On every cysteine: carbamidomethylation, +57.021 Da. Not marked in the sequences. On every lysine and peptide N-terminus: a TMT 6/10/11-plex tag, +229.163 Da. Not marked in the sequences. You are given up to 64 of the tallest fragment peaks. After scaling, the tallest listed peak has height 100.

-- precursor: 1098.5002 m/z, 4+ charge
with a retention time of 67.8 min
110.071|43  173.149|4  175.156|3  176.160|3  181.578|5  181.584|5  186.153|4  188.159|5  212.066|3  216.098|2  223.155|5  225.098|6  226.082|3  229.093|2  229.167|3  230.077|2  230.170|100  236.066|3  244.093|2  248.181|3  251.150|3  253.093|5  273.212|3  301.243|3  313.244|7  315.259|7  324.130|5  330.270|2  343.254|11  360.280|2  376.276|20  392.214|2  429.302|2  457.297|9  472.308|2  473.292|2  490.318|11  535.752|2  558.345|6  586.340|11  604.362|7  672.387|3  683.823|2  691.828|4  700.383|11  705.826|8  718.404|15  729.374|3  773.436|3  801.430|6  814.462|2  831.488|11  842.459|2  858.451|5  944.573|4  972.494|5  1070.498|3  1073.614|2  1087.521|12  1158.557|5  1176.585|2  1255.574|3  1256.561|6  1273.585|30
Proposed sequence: LNENTGNDADHIQNEDNKM[+15.9949]S[+79.9663]S[+79.9663]QNNEIINNNK (0.99)
Elemental formula: C163[13C]12H285N50[15N]3O72P2S
Theoretical neutral mass: 4389.9779 Da
Precursor error: -1.4 ppm
Bond coverage: 18 of 30
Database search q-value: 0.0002
Protein: Ubiquitin-like protein, putative (PF3D7_0922100, Q8I2T2)
Position in protein: 1235-1265
Assigned peaks: 376.276: y1+ +K, 490.318: y2+ +N, 604.362: y3+ +N, 718.404: y4+ +N, 831.488: y5+ +I, 944.573: y6+ +I, 1073.614: y7+ +E, 343.254: b1+ +L, 457.297: b2+ +N, 586.340: b3+ +E, 700.383: b4+ +N, 801.430: b5+ +T, 858.451: b6+ +G, 972.494: b7+ +N, 1087.521: b8+ +D, 1158.557: b9+ +A, 1273.585: b10+ +D, 705.826: b11++ +H, 472.308: y2-H2O+, 473.292: y2-NH3+, 814.462: y5-NH3+, 1070.498: b8-NH3+, 1255.574: b10-H2O+, 1256.561: b10-NH3+, 315.259: a1+, 429.302: a2+, 558.345: a3+, 672.387: a4+, 773.436: a5+, 216.098: NT internal, 223.155: HI-CO internal, 225.098: DH-CO internal, 226.082: NE-H2O internal, 229.093: NN internal, 230.077: ND internal, 244.093: NE internal, 251.150: HI internal, 253.093: DH internal, 324.130: ADH internal, 110.071: imm. H, 230.170: tag ion

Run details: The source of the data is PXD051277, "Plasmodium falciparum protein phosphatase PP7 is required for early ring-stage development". Sample source (organism): Plasmodium falciparum 3D7. Saponin-lysed schizont pellets, urea lysis, LysC/trypsin digestion, TMT10plex labelling and pooling, SMOAC (TiO2 then Fe-NTA) phosphopeptide enrichment, basic reversed-phase fractionation; Orbitrap Eclipse with HCD MS2 or SPS-MS3 acquisition. The sample: strain: 3D7 DiCre PP7-HA:loxP; material: schizonts (saponin-lysed parasite pellet); medium: RPMI 1640 with Albumax II in human erythrocytes; extract: SMOAC phosphopeptide enrichment, basic reversed-phase fractionation; tmt channels: vehicle (DMSO) vs rapamycin-induced PP7 disruption, 5 each; fraction: fraction 4. Protease for the digest: trypsin. The peptide ions were fragmented by HCD; the mass spectrometer was Orbitrap Eclipse.